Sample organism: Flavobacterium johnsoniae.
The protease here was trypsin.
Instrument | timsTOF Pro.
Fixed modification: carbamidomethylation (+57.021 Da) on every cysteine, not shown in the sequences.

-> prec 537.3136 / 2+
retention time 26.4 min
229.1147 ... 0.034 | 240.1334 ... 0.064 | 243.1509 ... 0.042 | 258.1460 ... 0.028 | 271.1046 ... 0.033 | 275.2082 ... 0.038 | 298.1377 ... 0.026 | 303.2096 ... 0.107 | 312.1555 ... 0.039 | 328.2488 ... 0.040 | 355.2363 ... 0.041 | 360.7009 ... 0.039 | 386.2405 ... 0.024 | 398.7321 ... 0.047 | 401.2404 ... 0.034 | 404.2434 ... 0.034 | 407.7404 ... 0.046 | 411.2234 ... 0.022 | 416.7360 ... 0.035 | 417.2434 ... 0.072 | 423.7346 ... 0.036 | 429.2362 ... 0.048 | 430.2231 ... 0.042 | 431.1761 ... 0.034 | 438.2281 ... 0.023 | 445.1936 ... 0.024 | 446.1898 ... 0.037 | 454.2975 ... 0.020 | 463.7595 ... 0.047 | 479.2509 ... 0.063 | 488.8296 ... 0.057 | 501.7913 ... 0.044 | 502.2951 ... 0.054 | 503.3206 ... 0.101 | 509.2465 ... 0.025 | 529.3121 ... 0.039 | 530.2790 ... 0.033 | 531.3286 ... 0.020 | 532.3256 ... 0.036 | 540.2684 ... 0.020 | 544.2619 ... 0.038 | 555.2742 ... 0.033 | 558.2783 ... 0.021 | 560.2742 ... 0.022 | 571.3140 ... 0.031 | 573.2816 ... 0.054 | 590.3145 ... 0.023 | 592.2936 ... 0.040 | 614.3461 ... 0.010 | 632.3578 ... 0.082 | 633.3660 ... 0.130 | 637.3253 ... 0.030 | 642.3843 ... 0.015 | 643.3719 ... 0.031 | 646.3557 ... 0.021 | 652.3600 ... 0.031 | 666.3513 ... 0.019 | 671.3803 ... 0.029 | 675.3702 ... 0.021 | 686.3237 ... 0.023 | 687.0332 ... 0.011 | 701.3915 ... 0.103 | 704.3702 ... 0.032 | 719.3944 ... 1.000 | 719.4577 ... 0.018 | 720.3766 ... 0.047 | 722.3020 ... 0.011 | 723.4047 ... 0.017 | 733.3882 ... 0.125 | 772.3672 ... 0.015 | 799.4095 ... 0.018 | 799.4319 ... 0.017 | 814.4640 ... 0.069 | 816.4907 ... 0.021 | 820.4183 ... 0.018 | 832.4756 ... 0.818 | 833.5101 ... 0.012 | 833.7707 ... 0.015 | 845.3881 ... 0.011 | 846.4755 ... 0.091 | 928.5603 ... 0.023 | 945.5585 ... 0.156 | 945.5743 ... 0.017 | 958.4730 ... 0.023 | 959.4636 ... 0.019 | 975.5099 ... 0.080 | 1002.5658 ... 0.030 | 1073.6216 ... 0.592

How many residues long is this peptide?
10 residues.

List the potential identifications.
AGIISEVEKK [0.99]

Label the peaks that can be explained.
y2 = 275.2082 | y3 = 404.2434 | y4 = 503.3206 | y5 = 632.3578 | y6 = 719.3944 | y7 = 832.4756 | y7++ = 416.7360 | y8 = 945.5585 | y9 = 1002.5658 | y9++ = 501.7913 | b4 = 355.2363 | b6 = 571.3140 | b8 = 799.4095 | y3-H2O = 386.2405 | y5-H2O = 614.3461 | y6-H2O = 701.3915 | y7-H2O = 814.4640 | y7-H2O++ = 407.7404 | b7-H2O = 652.3600 | prec = 1073.6216 | EK-H2O internal = 240.1334 | EK internal = 258.1460 | ISEV internal = 429.2362 | SEVE internal = 445.1936 | y9++ 13C = 502.2951